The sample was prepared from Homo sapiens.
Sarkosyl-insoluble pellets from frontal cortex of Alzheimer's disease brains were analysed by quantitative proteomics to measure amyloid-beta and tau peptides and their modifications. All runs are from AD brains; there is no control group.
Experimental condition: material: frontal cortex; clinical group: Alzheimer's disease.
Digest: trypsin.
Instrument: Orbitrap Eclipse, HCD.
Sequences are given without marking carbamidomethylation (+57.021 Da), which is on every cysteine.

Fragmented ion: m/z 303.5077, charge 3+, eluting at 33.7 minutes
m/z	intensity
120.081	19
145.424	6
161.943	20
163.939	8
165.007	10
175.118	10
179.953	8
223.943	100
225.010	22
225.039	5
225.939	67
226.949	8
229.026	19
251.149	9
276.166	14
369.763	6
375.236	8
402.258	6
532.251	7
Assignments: y1 = 175.118, y2 = 276.166, y3 = 375.236, b2 = 251.149
Interpretation: LHPWVTR [probable]
PTMs: none | Monoisotopic mass: 907.5028 Da | Precursor error: -1.7 ppm | Matched intensity: 11% | From protein: Calcium/calmodulin-dependent protein kinase kinase 2 (CAMKK2, Q96RR4) | Residues whose order the peaks leave open: L1-H2, P3-W4